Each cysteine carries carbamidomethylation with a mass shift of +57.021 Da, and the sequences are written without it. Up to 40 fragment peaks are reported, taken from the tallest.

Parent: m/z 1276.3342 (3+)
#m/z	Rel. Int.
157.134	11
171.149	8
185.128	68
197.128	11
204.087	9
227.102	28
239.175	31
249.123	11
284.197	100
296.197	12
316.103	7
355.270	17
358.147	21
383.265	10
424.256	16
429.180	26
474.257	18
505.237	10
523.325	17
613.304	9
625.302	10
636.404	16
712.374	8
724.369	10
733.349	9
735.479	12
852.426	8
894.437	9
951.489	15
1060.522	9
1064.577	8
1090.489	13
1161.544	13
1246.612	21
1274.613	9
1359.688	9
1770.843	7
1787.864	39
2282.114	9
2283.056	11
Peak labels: 474.257 [y4] | 1090.489 [y9] | 1161.544 [y10 +A] | 1274.613 [y11 +I] | 1787.864 [y16] | 894.437 [y16²⁺] | 2282.114 [y20] | 185.128 [b2 +LA] | 284.197 [b3 +V] | 383.265 [b4 +V] | 1770.843 [y16-NH3] | 157.134 [a2] | 355.270 [a4] | 197.128 [internal VP] | 227.102 [internal PE] | 296.197 [internal VVP] | 424.256 [internal PVVQ] | 429.180 [internal PEMA] | 523.325 [internal PVVQV] | 625.302 [internal PEMAPV] | 636.404 [internal PVVQVL]
Peptide matches:
#1 LAVVPEMAPVVQVLVYSMLPSETVIAHSMNFPTEK | probable
Elemental formula: C174H280N40O50S3 | Bond coverage: 9 of 34 | Protein match: Alpha-2-macroglobulin (LOC106580921, A0A1S3NRT6) | Location: 544-578 | Protein's organism: Salmo salar | Measured neutral mass: 3825.981 Da | Residues whose order the peaks leave open: L1-A2, P5-V15, Y16-L19, P20-V24, H27-F31, P32-K35

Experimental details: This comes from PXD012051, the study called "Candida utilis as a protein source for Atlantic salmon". Species: Salmo salar. Conditions of this sample: material: blood plasma. The proteins underwent trypsin digestion. MS/MS acquired on Q Exactive.